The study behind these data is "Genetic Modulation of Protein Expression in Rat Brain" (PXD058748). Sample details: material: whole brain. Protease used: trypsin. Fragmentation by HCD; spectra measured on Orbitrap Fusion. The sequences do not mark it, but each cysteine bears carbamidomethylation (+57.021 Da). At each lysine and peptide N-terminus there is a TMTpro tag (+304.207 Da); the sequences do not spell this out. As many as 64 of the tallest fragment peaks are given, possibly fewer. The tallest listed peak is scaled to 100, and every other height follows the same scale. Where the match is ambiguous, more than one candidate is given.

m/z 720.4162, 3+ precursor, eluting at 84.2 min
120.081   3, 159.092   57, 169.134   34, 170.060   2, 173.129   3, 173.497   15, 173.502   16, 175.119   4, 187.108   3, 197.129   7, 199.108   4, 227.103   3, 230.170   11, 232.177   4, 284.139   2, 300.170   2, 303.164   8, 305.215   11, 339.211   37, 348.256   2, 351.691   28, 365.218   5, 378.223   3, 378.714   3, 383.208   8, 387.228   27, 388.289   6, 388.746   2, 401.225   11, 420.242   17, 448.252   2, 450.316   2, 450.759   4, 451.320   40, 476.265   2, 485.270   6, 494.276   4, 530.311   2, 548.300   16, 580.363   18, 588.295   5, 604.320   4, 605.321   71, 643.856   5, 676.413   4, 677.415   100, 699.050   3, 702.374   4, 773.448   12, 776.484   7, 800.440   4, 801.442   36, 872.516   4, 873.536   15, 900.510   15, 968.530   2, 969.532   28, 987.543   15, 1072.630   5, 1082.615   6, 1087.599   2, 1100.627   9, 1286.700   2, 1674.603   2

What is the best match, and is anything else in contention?
DQGPVVSLWPVPEK (prob. 99%)

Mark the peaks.
451.320 → y1
580.363 → y2
677.415 → y3
339.211 → y3++
776.484 → y4
388.746 → y4++
873.536 → y5
530.311 → y6++
420.242 → b1
548.300 → b2
605.321 → b3
702.374 → b4
801.442 → b5
900.510 → b6
987.543 → b7
1100.627 → b8
1286.700 → b9
588.295 → b3-NH3
969.532 → b7-H2O
1082.615 → b8-H2O
773.448 → a5
872.516 → a6
1072.630 → a8
169.134 → int. PV-CO
187.108 → int. VS
197.129 → int. PV
199.108 → int. PE-CO
227.103 → int. PE
284.139 → int. WP
300.170 → int. LW
383.208 → int. WPV
159.092 → immonium W
305.215 → intact tag

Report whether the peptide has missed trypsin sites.
Missed cleavages: none.

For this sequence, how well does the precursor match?
-0.7 ppm, based on a calculated m/z of 720.4167.